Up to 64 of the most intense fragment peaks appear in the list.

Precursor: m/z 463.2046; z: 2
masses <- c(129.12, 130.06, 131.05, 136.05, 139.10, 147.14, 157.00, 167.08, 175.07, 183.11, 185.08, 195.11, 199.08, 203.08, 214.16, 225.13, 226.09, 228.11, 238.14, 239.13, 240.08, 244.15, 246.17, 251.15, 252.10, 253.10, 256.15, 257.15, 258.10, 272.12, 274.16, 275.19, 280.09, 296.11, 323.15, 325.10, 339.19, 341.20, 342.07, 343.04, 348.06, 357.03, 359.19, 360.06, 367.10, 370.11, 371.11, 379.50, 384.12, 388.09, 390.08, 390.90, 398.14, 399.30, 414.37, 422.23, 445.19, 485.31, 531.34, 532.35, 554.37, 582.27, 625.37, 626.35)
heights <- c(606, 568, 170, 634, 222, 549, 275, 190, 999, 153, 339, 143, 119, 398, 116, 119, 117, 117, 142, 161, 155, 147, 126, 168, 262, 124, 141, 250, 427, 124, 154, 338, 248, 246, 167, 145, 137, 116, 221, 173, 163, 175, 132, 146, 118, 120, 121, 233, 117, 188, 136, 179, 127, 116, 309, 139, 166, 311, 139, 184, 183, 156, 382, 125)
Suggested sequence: DSAS[+79.9663]PIQK
Certainty: confident
Modifications: phosphorylation on S4
Formula: C35H61N10O17P
Calculated monoisotopic mass: 924.3954 Da
Precursor mass error: -0.8 ppm
Explained intensity: 37%
Protein match: Treacle protein (Tcof1, O08784)
Location: 1300-1307
Order not shown by the fragments: D1-S2, P5-I6
Peaks accounted for: y1 147.14, y2 275.19, y4 485.31, b2 203.08, b3 274.16, y1-H2O 129.12, y2-H2O 257.15, y5-H3PO4 554.37, y6-H3PO4 625.37, b2-H2O 185.08, b3-H2O 256.15, a2 175.07, a3 246.17, prec-H3PO4 2+ 414.37, y6-H3PO4 iso1 626.35

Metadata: Sample: Mus musculus. Which instrument? Orbitrap Fusion Lumos. Fragments were measured at unit resolution, so match them within 0.5 m/z.